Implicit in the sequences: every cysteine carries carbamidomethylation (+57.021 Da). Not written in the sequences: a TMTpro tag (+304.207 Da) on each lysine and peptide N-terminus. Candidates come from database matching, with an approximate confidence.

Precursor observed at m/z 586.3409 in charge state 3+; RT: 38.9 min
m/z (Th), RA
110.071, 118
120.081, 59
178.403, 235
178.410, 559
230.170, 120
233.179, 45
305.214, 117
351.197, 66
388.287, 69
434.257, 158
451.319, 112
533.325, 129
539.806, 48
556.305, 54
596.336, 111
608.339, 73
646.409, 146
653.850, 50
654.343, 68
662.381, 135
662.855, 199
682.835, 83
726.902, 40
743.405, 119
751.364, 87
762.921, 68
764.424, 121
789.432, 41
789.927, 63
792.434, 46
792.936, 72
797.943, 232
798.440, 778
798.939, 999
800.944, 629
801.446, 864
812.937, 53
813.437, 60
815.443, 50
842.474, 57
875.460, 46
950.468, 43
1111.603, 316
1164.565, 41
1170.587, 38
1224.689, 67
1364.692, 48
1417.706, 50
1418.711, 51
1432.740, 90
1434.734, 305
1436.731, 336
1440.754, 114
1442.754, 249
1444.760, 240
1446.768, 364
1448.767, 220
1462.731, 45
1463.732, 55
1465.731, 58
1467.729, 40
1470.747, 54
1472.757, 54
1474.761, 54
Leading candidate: EVLPALENNK plus a sodium ion in place of a proton (+21.982 Da), site not determined
Assignment confidence: very weak, 35%
Alternative assignments: none close
Peak annotations: 305.214 [tag ion] | 434.257 [b1] | 451.319 [y1] | 533.325 [b2] | 556.305 [y7++] | 646.409 [b3] | 662.381 [y9++] | 1111.603 [y7] | 1224.689 [y8]

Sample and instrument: Derived from Homo sapiens. Digestion enzyme: trypsin. These are HCD spectra acquired on Orbitrap Fusion Lumos.